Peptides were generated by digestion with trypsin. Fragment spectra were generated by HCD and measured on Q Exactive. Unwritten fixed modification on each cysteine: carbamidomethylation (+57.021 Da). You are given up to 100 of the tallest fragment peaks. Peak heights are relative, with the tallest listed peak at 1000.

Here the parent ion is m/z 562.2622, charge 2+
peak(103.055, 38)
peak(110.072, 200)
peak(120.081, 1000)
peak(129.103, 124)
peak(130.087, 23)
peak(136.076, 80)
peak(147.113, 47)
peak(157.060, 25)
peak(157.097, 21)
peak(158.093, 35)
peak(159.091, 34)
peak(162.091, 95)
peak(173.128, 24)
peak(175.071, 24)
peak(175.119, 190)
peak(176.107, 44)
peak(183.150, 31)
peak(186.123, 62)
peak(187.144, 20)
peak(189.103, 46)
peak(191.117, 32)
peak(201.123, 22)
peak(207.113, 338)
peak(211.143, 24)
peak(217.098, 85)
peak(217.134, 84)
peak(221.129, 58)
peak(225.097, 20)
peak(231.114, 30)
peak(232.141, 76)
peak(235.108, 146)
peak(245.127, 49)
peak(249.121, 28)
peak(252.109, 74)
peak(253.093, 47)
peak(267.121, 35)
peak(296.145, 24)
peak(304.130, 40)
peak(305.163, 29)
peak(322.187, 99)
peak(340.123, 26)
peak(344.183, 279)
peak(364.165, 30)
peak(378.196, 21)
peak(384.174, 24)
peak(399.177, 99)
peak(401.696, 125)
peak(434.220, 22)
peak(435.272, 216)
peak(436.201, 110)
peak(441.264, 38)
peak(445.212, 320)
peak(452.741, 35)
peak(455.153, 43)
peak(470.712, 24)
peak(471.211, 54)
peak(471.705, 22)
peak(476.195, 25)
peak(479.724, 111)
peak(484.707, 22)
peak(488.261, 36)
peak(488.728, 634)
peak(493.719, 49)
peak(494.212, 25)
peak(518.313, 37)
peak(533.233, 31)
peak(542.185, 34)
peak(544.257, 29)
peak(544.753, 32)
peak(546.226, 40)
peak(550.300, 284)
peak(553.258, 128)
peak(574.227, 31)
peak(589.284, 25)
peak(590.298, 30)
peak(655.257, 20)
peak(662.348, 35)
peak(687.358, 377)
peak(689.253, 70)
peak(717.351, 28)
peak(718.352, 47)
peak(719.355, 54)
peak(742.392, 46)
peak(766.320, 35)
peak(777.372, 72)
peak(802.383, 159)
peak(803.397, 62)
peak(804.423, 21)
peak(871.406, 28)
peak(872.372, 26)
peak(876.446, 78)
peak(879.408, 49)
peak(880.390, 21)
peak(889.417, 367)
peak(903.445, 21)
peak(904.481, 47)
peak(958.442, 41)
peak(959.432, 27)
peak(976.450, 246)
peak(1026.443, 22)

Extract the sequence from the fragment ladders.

The 2+ precursor ion, m/z 562.2622, has neutral mass 1122.510 Da.

y-ion ladder, read starting at the C-terminus, from H2O plus a proton (19.018):
y1 175.119: +156.101 = R
y2 322.187: +147.068 = F
y3 435.272: +113.085 = L/I
y4 550.300: +115.028 = D
y5 687.358: +137.058 = H
y6 802.383: +115.025 = D
y7 889.417: +87.034 = S
y8 976.450: +87.033 = S
Remaining mass between the last y ion and MH+: 147.07 = F

b fragments, read from the N-terminus, starting with one proton (1.007):
b2 235.108: +234.101 = perhaps A + Y, or F + S, or H + P (order unknown)
b? 574.227: +339.119 = a gap (residues unknown)
b? 689.253: +115.026 = D
What is left from the last b ion to MH+ less water: 416.25 = a gap (residues unknown)

FSSDHDIFR, calculated mass 1122.509 Da, is the peptide that was matched. Caveat: nothing in these steps tells L from I.

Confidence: confident
Fragment ions:
mz,ion
110.072,imm(H)
120.081,imm(F)
157.060,internal-SS-H2O
158.093,y1-NH3
175.071,internal-SS
175.119,y1
207.113,a2
217.098,b2-H2O
225.097,internal-DH-CO
235.108,b2
253.093,internal-DH
304.130,b3-H2O
305.163,y2-NH3
322.187,y2
340.123,internal-SDH
344.183,y5++
401.696,y6++
435.272,y3
445.212,y7++
455.153,internal-SDHD
479.724,y8-H2O++
488.728,y8++
550.300,y4
553.258,p-H2O++
574.227,b5
687.358,y5
689.253,b6
802.383,y6
871.406,y7-H2O
889.417,y7
958.442,y8-H2O
976.450,y8